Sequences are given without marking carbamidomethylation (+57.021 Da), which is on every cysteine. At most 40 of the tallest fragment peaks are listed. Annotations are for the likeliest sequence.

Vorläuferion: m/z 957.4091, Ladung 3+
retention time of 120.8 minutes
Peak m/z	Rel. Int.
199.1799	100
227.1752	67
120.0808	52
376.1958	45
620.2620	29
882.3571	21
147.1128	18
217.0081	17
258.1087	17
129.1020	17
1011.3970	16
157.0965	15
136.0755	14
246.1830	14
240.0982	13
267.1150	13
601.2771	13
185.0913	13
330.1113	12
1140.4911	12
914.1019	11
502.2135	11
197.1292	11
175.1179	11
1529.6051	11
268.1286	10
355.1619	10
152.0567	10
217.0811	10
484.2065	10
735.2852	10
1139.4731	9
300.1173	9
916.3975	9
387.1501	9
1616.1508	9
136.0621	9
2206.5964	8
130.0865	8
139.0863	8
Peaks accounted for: Imm-F 120.0808; Imm-Y 136.0755; int. PS-CO 157.0965; y1 175.1179; int. PS 185.0913; a2 199.1799; int. SE 217.0811; b2 227.1752; y3 376.1958; int. PSTSE 502.2135; int. PSTSEV 601.2771; y5 620.2620; y6 735.2852; y7 882.3571; y8 1011.3970; y12 1529.6051
Top candidate: IIFPSTSEVYGM[Oxidation]CDDKEFDEDNSR (90%)
Modifications: oxidation on M12 | Molecular formula: C121H180N30O47S2 | Cleavages seen: 8 of 23 | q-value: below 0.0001 | Precursor neutral mass: 2869.205 Da | Stretches of unproven order: F3-M12, C13-K16, E20-D21, N22-S23

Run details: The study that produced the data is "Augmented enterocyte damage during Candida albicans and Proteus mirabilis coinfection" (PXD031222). Species in the dataset: Candida albicans and Proteus mirabilis HI4320. Sample details: strain: HI4320; medium: KBM cell culture medium; treatment: none (unconditioned medium); time: 5 h. The digest was prepared with trypsin. Instrument of acquisition: Q Exactive HF.